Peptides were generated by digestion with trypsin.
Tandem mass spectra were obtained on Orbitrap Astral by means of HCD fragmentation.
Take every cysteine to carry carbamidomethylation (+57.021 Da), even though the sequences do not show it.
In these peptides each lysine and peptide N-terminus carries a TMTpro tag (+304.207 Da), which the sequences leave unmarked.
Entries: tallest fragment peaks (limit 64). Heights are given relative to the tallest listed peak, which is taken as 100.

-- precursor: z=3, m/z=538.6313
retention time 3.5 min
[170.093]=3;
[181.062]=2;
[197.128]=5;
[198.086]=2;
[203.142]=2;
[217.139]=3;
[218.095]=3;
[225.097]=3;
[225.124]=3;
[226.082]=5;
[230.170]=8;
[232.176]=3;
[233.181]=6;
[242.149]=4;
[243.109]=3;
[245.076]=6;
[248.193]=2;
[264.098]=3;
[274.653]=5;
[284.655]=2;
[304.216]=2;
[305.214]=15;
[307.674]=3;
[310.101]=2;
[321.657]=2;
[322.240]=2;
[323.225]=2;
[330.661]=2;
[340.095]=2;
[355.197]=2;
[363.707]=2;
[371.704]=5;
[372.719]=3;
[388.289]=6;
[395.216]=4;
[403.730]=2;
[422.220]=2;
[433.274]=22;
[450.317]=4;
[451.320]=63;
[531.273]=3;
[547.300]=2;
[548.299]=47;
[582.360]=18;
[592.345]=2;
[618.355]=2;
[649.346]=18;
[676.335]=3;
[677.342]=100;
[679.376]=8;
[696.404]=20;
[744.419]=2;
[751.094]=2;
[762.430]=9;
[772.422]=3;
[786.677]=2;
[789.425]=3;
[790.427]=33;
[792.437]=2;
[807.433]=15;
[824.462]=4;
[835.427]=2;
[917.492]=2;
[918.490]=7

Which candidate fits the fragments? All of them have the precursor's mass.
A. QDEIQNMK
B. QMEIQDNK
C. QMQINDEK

A: QDEIQNMK. The counts of b and y ions that match are 9 for A, 2 for B and 2 for C.

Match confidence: 0.99
Explained peaks: y1 451.320 | y2 582.360 | y3 696.404 | y4 824.462 | b1 433.274 | b2 548.299 | b3 677.342 | b4 790.427 | b5 918.490 | y3-NH3 679.376 | y4-NH3 807.433 | b2-NH3 531.273 | b4-H2O 772.422 | a3 649.346 | a4 762.430 | int IQ 242.149 | int QN 243.109 | int DE 245.076 | tag ion 305.214